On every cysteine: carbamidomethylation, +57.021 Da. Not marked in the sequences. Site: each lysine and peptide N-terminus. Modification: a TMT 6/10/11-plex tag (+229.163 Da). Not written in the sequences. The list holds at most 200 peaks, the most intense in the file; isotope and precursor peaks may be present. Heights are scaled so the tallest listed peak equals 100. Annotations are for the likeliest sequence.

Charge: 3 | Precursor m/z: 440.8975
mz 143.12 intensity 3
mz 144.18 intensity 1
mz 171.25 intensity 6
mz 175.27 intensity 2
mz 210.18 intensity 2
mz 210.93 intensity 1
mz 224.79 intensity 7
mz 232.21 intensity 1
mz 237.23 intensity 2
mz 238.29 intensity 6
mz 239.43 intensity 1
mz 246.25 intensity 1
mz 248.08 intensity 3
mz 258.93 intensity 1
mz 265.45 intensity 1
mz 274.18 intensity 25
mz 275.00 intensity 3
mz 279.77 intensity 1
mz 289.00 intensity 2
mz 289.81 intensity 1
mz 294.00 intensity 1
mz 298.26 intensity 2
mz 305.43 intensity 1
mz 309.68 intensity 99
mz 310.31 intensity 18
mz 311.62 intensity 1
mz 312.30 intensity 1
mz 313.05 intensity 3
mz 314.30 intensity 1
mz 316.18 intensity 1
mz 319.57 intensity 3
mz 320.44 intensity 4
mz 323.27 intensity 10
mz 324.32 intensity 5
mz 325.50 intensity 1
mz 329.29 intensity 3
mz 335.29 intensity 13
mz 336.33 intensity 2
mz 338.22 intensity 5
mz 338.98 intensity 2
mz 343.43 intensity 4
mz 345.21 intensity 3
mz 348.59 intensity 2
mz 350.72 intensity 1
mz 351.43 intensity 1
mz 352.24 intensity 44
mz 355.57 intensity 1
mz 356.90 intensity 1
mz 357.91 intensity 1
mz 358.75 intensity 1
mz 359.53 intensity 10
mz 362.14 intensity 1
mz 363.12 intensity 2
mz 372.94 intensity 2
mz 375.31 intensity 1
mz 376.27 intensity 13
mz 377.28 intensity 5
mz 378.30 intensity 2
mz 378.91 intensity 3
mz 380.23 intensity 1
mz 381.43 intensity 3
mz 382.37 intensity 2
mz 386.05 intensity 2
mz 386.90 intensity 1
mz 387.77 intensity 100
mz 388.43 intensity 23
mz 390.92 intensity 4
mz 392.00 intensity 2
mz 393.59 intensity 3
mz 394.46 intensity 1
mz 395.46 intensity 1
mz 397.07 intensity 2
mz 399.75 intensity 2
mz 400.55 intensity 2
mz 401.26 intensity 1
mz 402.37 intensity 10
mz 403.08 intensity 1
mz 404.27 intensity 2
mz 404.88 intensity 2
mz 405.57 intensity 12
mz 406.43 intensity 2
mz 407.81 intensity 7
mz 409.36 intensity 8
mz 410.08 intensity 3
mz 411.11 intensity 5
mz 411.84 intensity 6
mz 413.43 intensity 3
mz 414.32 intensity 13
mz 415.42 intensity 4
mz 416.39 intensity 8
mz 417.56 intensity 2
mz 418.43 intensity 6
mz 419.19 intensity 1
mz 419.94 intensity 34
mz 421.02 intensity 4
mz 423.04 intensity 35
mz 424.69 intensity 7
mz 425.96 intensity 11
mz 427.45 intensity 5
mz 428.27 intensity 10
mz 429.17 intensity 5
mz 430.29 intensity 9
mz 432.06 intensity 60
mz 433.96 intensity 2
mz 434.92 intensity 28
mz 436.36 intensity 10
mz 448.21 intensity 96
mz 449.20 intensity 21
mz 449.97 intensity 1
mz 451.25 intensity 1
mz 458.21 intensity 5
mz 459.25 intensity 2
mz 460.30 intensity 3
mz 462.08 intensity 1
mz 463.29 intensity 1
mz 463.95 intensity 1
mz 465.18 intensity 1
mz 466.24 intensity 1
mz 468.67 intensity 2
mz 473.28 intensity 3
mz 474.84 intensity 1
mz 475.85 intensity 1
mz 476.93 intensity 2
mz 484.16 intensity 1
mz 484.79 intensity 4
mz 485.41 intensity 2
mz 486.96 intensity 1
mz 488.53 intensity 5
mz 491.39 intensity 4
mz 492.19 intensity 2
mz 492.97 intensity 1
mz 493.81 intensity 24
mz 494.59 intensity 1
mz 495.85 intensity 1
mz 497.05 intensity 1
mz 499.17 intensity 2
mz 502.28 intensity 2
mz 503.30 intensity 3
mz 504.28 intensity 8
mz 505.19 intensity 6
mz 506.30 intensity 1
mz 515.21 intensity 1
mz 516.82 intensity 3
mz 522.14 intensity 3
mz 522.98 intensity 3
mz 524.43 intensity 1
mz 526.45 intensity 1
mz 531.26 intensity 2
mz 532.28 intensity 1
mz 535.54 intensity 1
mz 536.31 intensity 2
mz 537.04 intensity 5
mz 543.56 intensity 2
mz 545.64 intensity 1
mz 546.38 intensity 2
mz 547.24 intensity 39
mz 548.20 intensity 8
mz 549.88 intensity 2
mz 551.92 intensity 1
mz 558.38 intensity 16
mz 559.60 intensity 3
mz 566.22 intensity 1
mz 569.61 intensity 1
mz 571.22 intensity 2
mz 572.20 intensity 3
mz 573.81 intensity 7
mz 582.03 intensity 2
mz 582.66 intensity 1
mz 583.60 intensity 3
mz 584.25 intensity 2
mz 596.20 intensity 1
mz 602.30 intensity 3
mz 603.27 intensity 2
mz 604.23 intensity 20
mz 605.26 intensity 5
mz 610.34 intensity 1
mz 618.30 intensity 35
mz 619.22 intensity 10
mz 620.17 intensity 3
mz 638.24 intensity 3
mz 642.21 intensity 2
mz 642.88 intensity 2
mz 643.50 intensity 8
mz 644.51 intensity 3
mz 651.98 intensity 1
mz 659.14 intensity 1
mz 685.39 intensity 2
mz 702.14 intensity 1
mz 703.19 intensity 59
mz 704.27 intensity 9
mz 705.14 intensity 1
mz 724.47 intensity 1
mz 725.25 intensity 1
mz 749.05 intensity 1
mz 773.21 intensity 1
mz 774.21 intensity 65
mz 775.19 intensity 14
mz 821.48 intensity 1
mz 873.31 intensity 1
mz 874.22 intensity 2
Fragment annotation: y2+ +CR 335.29; y3+ +I 448.21; y5+ +AV 618.30; y5++ 309.68; y6++ +V 359.53; b2+ +SD 432.06; b4+ +DG 604.23; b5+ +V 703.19; b5++ 352.24; y3-H2O+ 430.29; y8-H2O++ 436.36; b7-H2O++ 428.27; y4++ or b3++ 274.18; y7++ or b6++ 387.77; b8++ or y9-H2O++ 493.81; y4+ or b3+ 547.24; b6+ or y7+ 774.21; p-H2O+++ 434.92; y3+ 13C 449.20; b4+ 13C 605.26; y5+ 13C 619.22; b5+ 13C 704.27
Call: SDDGVAVICR
Assignment confidence: 0.99
Next best: -
Chemical formula: C51[13C]4H94N15[15N]O19S | Precursor mass error: +0.0 ppm | Share of listed intensity explained: 56% | Bond coverage: 5 of 9 | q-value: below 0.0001 | Protein: Cell adhesion molecule 2 (Cadm2, Q8BLQ9) | Protein positions: 195-204 | Species: Mus musculus | Observed mass: 1319.671 Da | Stretches of unproven order: S1-D2, D3-G4, A6-V7, C9-R10

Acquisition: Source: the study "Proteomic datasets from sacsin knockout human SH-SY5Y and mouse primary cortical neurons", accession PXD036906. The sample material stems from Mus musculus. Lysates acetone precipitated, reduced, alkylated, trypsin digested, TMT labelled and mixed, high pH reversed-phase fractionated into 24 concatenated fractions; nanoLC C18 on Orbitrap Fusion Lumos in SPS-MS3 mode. Proteins were cut into peptides with trypsin. How were the ions fragmented? By CID. Fragment m/z values are accurate only to about 0.5.